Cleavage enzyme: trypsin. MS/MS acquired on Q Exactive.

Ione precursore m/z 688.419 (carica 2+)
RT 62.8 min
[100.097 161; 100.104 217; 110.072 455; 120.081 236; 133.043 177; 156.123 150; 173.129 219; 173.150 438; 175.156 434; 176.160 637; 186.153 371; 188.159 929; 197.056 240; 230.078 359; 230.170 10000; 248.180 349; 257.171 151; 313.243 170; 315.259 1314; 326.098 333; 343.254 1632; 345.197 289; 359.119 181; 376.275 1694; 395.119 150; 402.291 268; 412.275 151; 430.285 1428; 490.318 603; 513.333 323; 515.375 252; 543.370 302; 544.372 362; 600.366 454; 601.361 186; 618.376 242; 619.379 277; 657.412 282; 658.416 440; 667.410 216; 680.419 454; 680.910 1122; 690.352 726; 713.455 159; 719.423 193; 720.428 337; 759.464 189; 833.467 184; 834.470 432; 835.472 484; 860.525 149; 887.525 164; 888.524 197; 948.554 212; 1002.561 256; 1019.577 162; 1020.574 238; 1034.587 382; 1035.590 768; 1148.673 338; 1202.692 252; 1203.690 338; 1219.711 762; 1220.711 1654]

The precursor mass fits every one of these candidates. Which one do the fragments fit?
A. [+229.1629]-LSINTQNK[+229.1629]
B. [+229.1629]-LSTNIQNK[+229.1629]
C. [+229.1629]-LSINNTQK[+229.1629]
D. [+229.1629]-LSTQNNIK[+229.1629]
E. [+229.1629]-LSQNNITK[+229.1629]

A
b and y ions matched in the spectrum: 9 for A, 5 for B, 7 for C, 3 for D and 3 for E.

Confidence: very strong
Interpreted peaks: 230.170 -> whole tag | 315.259 -> a1 | 343.254 -> b1 | 376.275 -> y1 | 402.291 -> a2 | 412.275 -> b2-H2O | 430.285 -> b2 | 490.318 -> y2 | 515.375 -> a3 | 543.370 -> b3 | 600.366 -> y3-H2O | 618.376 -> y3 | 657.412 -> b4 | 719.423 -> y4 | 833.467 -> y5